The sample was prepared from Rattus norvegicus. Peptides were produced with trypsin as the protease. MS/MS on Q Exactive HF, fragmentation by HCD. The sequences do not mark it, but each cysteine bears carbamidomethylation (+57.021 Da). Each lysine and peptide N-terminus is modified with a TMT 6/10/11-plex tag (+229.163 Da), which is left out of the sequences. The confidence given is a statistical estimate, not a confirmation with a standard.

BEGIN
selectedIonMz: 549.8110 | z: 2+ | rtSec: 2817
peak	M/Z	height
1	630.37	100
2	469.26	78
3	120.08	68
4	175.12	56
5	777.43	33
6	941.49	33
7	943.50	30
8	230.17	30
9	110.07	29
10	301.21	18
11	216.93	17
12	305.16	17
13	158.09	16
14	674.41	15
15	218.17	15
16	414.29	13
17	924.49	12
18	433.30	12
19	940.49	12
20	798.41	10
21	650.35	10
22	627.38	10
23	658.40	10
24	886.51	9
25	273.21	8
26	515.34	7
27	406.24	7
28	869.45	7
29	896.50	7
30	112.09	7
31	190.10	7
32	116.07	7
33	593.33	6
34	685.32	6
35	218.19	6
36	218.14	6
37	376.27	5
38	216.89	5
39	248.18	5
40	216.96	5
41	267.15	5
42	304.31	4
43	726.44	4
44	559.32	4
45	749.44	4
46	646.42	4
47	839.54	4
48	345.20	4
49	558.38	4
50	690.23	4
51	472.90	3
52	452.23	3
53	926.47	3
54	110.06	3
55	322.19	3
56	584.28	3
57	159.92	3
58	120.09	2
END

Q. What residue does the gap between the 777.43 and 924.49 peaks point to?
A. The peaks are 147.06 apart, matching phenylalanine (F) with residue mass 147.07.

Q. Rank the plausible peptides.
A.
#1 ALTDFFR (0.99)

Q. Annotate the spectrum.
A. y1 at 175.12, y2 at 322.19, y3 at 469.26, y4 at 584.28, y5 at 685.32, y6 at 798.41, b1 at 301.21, b2 at 414.29, b3 at 515.34, b4 at 630.37, b5 at 777.43, b6 at 924.49, y1-NH3 at 158.09, y2-NH3 at 305.16, y3-NH3 at 452.23, a1 at 273.21, a5 at 749.44, R-NH3 immonium at 112.09, F immonium at 120.08, cleaved tag at 230.17
Probably co-isolated: DITVLDLGCGK [z=3] - y1 at 376.27, y2 at 433.30, b3 at 559.32, y3 at 593.33, y4 at 650.35, b4 at 658.40, b6 at 886.51